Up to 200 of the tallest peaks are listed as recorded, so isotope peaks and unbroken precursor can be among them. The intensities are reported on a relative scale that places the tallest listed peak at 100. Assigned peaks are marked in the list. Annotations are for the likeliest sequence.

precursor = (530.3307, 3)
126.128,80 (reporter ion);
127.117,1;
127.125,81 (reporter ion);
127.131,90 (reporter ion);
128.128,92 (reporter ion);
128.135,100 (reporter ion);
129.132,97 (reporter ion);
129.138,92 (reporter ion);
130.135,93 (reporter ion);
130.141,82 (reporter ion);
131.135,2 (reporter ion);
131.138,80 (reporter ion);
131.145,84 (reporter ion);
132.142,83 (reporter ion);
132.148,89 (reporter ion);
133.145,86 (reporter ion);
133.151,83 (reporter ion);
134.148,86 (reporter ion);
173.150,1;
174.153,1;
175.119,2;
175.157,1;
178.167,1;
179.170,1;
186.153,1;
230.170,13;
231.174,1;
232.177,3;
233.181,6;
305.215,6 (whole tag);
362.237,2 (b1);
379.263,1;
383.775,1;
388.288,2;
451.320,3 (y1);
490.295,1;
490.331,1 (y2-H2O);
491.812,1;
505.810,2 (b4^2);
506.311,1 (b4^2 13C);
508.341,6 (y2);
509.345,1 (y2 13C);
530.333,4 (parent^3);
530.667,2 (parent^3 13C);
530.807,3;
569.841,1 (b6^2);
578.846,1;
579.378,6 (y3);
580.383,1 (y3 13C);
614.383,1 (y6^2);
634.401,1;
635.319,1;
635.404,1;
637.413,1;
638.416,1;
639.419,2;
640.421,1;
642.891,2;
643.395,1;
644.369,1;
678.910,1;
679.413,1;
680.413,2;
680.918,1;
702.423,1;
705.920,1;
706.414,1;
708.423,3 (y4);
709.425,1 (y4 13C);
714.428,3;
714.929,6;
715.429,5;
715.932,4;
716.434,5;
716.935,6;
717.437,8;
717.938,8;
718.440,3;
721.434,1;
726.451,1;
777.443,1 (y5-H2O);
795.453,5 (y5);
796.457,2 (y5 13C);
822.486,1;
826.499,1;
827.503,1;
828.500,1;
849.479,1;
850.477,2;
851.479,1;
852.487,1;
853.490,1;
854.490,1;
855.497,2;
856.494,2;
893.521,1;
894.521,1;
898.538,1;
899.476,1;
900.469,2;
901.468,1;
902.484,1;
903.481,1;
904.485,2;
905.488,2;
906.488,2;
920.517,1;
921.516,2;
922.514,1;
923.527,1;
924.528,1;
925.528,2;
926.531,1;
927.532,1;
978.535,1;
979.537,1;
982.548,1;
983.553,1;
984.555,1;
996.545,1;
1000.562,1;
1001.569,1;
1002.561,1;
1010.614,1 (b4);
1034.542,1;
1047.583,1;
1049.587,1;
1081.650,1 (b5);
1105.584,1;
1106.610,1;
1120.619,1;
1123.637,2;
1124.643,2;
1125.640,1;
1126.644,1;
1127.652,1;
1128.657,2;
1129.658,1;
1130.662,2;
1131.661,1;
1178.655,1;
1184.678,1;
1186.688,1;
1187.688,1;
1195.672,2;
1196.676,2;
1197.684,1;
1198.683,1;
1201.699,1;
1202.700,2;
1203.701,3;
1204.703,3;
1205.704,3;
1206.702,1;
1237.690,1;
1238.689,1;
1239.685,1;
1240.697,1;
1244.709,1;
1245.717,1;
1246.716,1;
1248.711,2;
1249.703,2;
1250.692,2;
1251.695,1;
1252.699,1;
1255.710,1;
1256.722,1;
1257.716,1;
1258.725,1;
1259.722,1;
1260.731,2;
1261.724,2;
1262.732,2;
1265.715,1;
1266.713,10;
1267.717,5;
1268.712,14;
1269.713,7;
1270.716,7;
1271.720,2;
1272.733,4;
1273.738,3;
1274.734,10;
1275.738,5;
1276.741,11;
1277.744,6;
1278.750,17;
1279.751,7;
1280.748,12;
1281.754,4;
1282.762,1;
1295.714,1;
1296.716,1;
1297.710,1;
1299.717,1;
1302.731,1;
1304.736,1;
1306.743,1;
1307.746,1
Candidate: [+304.2071]-GK[+304.2071]SEAGK[+304.2071] (0.90)
Mods: a TMTpro tag on the N-terminus, a TMTpro tag on K2 and a TMTpro tag on K7
Calculated mass: 1587.9766 Da
Precursor mass error: -4.0 ppm
Explained intensity: 80%
Backbone bonds with an ion: 6 of 6
Species: Homo sapiens
Stretches of unproven order: none

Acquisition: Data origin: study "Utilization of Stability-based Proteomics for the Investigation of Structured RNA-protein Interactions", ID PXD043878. The origin of the sample is Homo sapiens. Experimental condition: strain: LNCaP; material: nuclear lysate. The peptides come from proteins digested with trypsin. Acquired on Orbitrap Exploris 480 with HCD.